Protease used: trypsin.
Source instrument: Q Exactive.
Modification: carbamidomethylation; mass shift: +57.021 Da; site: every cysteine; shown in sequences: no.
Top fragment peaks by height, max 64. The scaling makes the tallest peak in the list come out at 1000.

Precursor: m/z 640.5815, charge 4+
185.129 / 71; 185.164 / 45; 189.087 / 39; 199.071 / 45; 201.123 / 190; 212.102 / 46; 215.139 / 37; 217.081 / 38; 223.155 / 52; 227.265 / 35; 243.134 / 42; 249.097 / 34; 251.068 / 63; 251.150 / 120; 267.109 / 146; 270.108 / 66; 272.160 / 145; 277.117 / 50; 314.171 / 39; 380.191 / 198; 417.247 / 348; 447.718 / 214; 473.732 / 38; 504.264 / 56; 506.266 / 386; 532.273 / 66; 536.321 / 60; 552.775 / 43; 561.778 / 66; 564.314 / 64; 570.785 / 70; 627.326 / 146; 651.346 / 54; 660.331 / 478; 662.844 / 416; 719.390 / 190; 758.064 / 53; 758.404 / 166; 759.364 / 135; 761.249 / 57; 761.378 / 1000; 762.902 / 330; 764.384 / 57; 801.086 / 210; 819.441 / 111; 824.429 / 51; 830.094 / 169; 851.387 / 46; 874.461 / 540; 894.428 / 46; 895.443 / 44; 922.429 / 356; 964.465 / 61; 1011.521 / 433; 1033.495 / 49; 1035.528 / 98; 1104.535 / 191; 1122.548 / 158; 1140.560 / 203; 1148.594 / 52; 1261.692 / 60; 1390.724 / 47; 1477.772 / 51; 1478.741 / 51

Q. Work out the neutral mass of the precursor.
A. 2558.297 Da, which is the difference m/z − 1.00728 multiplied by 4.

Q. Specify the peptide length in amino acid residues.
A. Number of residues: 23.

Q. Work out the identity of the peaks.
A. 417.247 y(3) +LER; 532.273 y(4) +D; 660.331 y(6) +GA; 761.378 y(7) +T; 874.461 y(8) +L; 1011.521 y(9) +H; 506.266 y(9)++; 1140.560 y(10) +E; 570.785 y(10)++; 627.326 y(11)++ +L; 662.844 y(12)++ +A; 719.390 y(13)++ +L; 762.902 y(14)++ +S; 819.441 y(15)++ +L; 758.064 y(20)+++; 801.086 y(21)+++ +E; 830.094 y(22)+++ +S; 759.364 b(7); 380.191 b(7)++; 922.429 b(8) +Y; 1035.528 b(9) +L; 1122.548 b(10) +S; 561.778 b(10)++; 270.108 b(3)-H2O; 1104.535 b(10)-H2O; 552.775 b(10)-H2O++; 894.428 a(8); 185.129 int LA; 189.087 int SE-CO; 199.071 int SE-H2O; 201.123 int TV; 215.139 int LT; 217.081 int SE; 223.155 int HL-CO; 243.134 int LE; 249.097 int EH-H2O; 251.150 int HL; 267.109 int EH; 272.160 int SLA; 314.171 int ALE

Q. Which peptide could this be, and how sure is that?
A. ASETVRDYLSLALEHLTGADLER (99%)

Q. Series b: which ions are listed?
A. b7, b8, b9 and b10.

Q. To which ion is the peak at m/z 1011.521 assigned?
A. Ion: y(9). m/z: 1011.521. Corresponds to the last 9 residues (HLTGADLER), charge 1+.

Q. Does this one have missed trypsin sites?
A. 1 left uncut: after R6.